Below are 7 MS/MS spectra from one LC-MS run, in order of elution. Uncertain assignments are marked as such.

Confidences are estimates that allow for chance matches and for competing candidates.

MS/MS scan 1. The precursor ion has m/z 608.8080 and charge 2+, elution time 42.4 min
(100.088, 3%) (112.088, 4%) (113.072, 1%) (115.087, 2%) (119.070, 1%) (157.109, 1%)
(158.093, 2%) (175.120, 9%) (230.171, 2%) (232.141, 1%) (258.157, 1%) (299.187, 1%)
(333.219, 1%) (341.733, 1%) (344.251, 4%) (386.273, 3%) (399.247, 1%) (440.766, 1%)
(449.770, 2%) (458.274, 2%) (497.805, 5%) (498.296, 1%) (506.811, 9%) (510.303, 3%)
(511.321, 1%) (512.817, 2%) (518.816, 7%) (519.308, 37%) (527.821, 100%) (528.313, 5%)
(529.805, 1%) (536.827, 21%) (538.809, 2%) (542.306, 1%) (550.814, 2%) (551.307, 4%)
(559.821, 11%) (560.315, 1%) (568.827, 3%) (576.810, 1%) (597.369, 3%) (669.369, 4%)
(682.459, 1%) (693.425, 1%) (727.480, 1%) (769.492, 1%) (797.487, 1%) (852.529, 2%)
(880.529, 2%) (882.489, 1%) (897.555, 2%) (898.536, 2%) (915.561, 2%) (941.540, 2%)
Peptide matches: {"(+229.16)-RAAS(+79.97)LSM(+15.99)R": "good, 85%"}
Precursor error: +1.4 ppm | Protein's organism: Mus musculus
Peak annotations:
| m/z | ion |
|---|---|
| 112.088 | immonium R-17 |
| 157.109 | y1-18 |
| 158.093 | y1-17 |
| 175.120 | y1 |
| 230.171 | whole tag |
| 258.157 | y2-64 |
| 299.187 | b4-98^2+ |
| 386.273 | b1 |
| 399.247 | b6-98^2+ |
| 458.274 | y4-64 |
| 511.321 | b3-17 |
| 559.821 | precursor-98^2+ |
| 576.810 | precursor-64^2+ |
| 597.369 | b4-98 |
| 797.487 | b6-98 |

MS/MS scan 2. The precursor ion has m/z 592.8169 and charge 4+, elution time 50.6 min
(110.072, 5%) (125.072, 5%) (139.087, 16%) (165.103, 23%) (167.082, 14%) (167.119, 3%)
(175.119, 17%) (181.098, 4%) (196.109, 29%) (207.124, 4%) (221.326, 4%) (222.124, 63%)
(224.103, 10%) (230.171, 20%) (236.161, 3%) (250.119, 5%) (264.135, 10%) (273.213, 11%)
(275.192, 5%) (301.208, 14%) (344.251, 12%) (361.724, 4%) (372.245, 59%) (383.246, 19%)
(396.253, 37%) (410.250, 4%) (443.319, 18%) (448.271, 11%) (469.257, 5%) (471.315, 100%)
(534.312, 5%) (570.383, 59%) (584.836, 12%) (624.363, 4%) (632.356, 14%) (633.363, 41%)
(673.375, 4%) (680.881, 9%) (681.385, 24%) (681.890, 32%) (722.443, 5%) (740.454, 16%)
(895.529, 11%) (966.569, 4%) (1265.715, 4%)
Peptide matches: {"(+229.16)-AAVVTLQS(+79.97)AY(+79.97)RGMK(+229.16)VR": "speculative, 35%", "(+229.16)-AAVVT(+79.97)LQS(+79.97)AYRGMK(+229.16)VR": "speculative, 35%", "(+229.16)-AAVVT(+79.97)LQSAY(+79.97)RGMK(+229.16)VR": "speculative, 20%"}
Protein's organism: Mus musculus
Peak annotations, taking the likeliest candidate:
| m/z | ion |
|---|---|
| 175.119 | y1 |
| 230.171 | whole tag |
| 273.213 | a1 |
| 301.208 | b1 |
| 344.251 | a2 |
| 372.245 | b2 |
| 443.319 | a3 |
| 471.315 | b3 |
| 570.383 | b4 |

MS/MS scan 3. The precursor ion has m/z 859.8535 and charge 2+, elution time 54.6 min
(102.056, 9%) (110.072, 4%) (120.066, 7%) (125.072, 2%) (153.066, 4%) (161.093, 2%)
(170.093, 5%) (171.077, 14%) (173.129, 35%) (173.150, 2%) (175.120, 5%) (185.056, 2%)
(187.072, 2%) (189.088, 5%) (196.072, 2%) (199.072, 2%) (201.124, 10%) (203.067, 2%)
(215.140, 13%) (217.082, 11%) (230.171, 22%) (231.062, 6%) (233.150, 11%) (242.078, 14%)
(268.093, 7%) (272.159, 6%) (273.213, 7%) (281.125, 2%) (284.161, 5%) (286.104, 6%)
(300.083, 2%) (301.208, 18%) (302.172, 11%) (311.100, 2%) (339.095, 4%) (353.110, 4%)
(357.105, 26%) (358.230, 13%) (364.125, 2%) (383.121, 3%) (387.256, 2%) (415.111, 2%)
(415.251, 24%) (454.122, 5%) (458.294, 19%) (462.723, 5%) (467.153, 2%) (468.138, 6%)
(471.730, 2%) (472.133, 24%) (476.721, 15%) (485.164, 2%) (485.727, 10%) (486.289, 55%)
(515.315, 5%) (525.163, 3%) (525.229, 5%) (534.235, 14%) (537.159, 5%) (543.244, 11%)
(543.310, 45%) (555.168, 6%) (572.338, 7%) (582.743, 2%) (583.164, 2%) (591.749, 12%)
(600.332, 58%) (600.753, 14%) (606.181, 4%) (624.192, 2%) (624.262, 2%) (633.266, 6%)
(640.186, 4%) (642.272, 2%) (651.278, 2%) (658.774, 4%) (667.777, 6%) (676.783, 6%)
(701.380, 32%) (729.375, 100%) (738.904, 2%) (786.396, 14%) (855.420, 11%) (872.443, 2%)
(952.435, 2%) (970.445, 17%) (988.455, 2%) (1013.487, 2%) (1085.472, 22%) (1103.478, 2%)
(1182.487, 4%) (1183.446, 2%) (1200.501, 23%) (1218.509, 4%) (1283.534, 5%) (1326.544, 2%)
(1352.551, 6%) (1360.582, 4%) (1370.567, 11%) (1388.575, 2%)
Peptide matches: {"(+229.16)-AGGAGGEGS(+79.97)DDDTSLT": "firm, 98%"}
Precursor error: +2.4 ppm | Protein's organism: Mus musculus
Peak annotations:
| m/z | ion |
|---|---|
| 102.056 | y1-18 |
| 120.066 | y1 |
| 161.093 | internal-TS-28 |
| 171.077 | internal-TS-18 |
| 173.129 | internal-SL-28 |
| 187.072 | internal-GE |
| 189.088 | internal-TS |
| 199.072 | internal-DT-18 |
| 201.124 | internal-SL |
| 203.067 | internal-DD-28 |
| 215.140 | y2-18 |
| 217.082 | internal-DT |
| 230.171 | whole tag |
| 231.062 | internal-DD |
| 233.150 | y2 |
| 273.213 | a1 |
| 301.208 | b1 |
| 302.172 | y3-18 |
| 358.230 | b2 |
| 387.256 | a3 |
| 415.251 | b3 |
| 458.294 | a4 |
| 486.289 | b4 |
| 515.315 | a5 |
| 543.310 | b5 |
| 572.338 | a6 |
| 600.332 | b6 |
| 701.380 | a7 |
| 729.375 | b7 |
| 786.396 | b8 |
| 855.420 | b9-98 |
| 970.445 | b10-98 |
| 1085.472 | b11-98 |
| 1183.446 | b11 |
| 1200.501 | b12-98 |
| 1388.575 | b14-98 |

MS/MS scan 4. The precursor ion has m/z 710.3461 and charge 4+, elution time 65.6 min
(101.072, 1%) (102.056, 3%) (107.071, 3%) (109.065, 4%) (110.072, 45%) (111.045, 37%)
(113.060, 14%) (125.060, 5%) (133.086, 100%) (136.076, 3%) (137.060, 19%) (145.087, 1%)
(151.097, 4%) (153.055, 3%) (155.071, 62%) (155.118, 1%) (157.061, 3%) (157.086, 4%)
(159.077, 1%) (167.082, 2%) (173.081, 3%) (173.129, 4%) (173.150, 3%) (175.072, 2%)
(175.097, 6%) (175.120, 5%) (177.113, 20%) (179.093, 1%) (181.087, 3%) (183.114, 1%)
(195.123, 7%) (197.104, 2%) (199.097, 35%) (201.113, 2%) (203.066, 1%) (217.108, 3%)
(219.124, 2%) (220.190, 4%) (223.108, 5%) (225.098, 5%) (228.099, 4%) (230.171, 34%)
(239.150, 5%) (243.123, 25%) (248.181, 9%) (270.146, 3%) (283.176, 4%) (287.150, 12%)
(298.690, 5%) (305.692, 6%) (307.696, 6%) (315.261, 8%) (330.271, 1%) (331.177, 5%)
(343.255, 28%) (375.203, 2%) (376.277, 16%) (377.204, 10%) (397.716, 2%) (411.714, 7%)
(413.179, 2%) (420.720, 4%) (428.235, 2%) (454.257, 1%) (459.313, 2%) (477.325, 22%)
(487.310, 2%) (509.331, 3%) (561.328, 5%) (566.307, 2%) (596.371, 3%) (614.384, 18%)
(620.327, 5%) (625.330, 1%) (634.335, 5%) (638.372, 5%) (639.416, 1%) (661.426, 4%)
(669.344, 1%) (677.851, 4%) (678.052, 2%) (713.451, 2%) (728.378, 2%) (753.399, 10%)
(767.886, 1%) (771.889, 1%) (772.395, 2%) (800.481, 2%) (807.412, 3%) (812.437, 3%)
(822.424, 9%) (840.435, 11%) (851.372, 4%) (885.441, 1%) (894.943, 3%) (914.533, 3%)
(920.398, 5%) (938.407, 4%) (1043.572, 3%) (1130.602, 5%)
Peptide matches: {"(+229.16)-LPS(+79.97)EDSLSSASTSHSENSVHTK(+229.16)": "firm, 99%"}
Precursor error: +2.4 ppm | Protein's organism: Mus musculus
Peak annotations:
| m/z | ion |
|---|---|
| 102.056 | immonium E |
| 110.072 | immonium H |
| 230.171 | whole tag |
| 298.690 | y3-18^2+ |
| 307.696 | y3^2+ |
| 315.261 | a1 |
| 343.255 | b1 |
| 376.277 | y1 |
| 413.179 | internal-STSH |
| 459.313 | y2-18 |
| 477.325 | y2 |
| 509.331 | b3-98 |
| 596.371 | y3-18 |
| 614.384 | y3 |
| 625.330 | y9-18^2+ |
| 634.335 | y9^2+ |
| 638.372 | b4-98 |
| 669.344 | y10-17^2+ |
| 677.851 | y10^2+ |
| 713.451 | y4 |
| 728.378 | y11^2+ |
| 753.399 | b5-98 |
| 771.889 | y12^2+ |
| 772.395 | y12^2+ isotope |
| 800.481 | y5 |
| 807.412 | y13^2+ |
| 840.435 | b6-98 |
| 851.372 | b5 |
| 885.441 | y15-18^2+ |
| 914.533 | y6 |
| 920.398 | b6-18 |
| 938.407 | b6 |
| 1043.572 | y7 |
| 1130.602 | y8 |

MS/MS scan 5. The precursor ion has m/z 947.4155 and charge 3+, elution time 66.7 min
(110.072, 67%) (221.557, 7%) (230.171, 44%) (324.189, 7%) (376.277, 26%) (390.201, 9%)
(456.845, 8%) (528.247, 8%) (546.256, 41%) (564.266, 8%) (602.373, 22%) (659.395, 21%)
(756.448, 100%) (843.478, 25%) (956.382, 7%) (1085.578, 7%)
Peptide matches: {"(+229.16)-C(+57.02)SSPVDM(+15.99)DHS(+79.97)NAEGGQSPGPEK(+229.16)": "tentative, 45%", "(+229.16)-C(+57.02)SS(+79.97)PVDM(+15.99)DHSNAEGGQSPGPEK(+229.16)": "speculative, 35%", "(+229.16)-C(+57.02)S(+79.97)SPVDM(+15.99)DHSNAEGGQSPGPEK(+229.16)": "speculative, 5%"}
Protein's organism: Mus musculus
Peak annotations, taking the likeliest candidate:
| m/z | ion |
|---|---|
| 110.072 | immonium H |
| 230.171 | whole tag |
| 376.277 | y1 |
| 390.201 | b1 |
| 546.256 | b3-18 |
| 564.266 | b3 |
| 602.373 | y3 |
| 659.395 | y4 |
| 756.448 | y5 |
| 843.478 | y6 |
| 1085.578 | y9 |

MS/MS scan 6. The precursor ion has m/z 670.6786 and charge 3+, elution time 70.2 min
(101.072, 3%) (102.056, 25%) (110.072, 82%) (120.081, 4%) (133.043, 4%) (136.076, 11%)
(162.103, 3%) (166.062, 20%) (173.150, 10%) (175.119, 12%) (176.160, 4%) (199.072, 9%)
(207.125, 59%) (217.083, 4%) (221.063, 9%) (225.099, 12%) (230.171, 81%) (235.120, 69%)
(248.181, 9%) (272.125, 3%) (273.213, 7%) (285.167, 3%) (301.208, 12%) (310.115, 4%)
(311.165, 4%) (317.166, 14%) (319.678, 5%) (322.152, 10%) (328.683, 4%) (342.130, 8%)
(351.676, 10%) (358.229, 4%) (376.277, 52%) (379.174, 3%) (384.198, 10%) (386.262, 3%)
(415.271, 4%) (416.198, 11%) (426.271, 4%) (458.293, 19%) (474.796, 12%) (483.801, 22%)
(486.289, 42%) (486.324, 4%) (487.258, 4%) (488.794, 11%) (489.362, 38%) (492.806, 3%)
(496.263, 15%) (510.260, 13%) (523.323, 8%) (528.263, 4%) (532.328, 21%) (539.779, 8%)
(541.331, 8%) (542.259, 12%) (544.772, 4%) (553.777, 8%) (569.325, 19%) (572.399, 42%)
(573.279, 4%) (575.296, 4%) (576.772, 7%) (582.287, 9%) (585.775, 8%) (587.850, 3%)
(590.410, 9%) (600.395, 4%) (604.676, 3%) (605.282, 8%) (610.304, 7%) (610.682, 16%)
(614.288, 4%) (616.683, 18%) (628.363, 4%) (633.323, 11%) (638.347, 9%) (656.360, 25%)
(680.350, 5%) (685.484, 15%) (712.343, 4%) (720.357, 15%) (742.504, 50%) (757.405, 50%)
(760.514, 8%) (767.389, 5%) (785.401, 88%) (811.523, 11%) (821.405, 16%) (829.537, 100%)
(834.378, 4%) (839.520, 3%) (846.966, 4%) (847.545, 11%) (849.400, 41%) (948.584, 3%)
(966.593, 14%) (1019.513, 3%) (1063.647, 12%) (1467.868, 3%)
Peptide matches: {"(+229.16)-AGQM(+15.99)SEPHSGLT(+79.97)LK(+229.16)": "good, 85%", "(+229.16)-AGQM(+15.99)SEPHS(+79.97)GLTLK(+229.16)": "speculative, 15%"}
Precursor error: +4.0 ppm | Protein's organism: Mus musculus
Peak annotations, taking the likeliest candidate:
| m/z | ion |
|---|---|
| 101.072 | immonium Q |
| 102.056 | immonium E |
| 110.072 | immonium H |
| 199.072 | internal-SE-18 |
| 207.125 | internal-PH-28 |
| 217.083 | internal-SE |
| 225.099 | internal-HS |
| 230.171 | whole tag |
| 235.120 | internal-PH |
| 273.213 | a1 |
| 301.208 | b1 |
| 322.152 | internal-PHS |
| 358.229 | b2 |
| 376.277 | y1 |
| 379.174 | internal-PHSG |
| 415.271 | y6-98^2+ |
| 458.293 | a3 |
| 483.801 | y7-98^2+ |
| 486.289 | b3 |
| 489.362 | y2 |
| 532.328 | y8-98^2+ |
| 542.259 | b8^2+ |
| 569.325 | b4-64 |
| 572.399 | y3-98 |
| 576.772 | b9-18^2+ |
| 585.775 | b9^2+ |
| 605.282 | b10-18^2+ |
| 614.288 | b10^2+ |
| 633.323 | b4 |
| 656.360 | b5-64 |
| 680.350 | y10-18^2+ |
| 685.484 | y4-98 |
| 712.343 | b12-98^2+ |
| 720.357 | b5 |
| 742.504 | y5-98 |
| 785.401 | b6-64 |
| 821.405 | a6 |
| 829.537 | y6-98 |
| 849.400 | b6 |
| 966.593 | y7-98 |
| 1019.513 | b8-64 |
| 1063.647 | y8-98 |

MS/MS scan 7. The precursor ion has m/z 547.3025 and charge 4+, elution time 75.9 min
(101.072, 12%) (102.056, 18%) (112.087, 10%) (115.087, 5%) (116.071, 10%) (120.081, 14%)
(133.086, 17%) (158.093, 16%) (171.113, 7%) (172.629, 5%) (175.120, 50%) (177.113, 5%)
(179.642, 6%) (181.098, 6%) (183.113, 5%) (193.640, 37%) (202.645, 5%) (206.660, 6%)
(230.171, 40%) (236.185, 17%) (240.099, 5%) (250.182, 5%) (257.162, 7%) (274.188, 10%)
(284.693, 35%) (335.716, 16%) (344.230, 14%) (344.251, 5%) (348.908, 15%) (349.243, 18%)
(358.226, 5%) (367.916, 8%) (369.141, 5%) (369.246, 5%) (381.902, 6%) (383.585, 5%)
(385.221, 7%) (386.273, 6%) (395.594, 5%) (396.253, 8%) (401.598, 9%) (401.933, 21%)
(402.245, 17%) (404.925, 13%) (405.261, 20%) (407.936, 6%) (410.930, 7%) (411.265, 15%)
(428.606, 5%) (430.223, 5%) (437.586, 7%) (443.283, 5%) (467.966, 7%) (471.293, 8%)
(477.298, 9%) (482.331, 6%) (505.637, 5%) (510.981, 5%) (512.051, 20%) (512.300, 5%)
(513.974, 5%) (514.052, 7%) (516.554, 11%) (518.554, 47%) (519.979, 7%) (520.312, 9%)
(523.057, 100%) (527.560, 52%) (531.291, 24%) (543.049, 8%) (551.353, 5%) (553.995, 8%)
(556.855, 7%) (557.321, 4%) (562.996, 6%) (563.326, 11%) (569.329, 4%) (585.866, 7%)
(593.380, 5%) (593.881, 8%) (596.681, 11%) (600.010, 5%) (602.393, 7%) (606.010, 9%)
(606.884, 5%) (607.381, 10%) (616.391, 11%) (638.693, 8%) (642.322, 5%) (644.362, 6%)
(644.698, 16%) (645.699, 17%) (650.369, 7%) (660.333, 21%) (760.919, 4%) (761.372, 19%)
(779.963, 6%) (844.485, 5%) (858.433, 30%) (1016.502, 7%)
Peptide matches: {"(+229.16)-RIS(+79.97)FK(+229.16)GTPTEEQVR": "firm, 98%"}
Precursor error: +6.7 ppm | Protein's organism: Mus musculus
Peak annotations:
| m/z | ion |
|---|---|
| 101.072 | immonium Q |
| 102.056 | immonium E |
| 112.087 | immonium R-17 |
| 120.081 | immonium F |
| 158.093 | y1-17 |
| 175.120 | y1 |
| 193.640 | b1^2+ |
| 230.171 | whole tag |
| 250.182 | b2^2+ |
| 257.162 | y2-17 |
| 274.188 | y2 |
| 284.693 | b3-98^2+ |
| 358.226 | b4-98^2+ |
| 385.221 | y3-17 |
| 386.273 | b1 |
| 402.245 | y3 |
| 482.331 | b2-17 |
| 531.291 | y4 |
| 543.049 | precursor-17^4+ |
| 642.322 | y5-18 |
| 660.333 | y5 |
| 760.919 | y11^2+ |
| 858.433 | y7 |
| 1016.502 | y9 |

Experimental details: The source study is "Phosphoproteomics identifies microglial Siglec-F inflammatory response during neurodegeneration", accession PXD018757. The sample analysed here came from Mus musculus. The sample: method: TMT labelled, phosphopeptide enrichment, LC-MS/MS. The protease used was trypsin. Fragmentation used: HCD.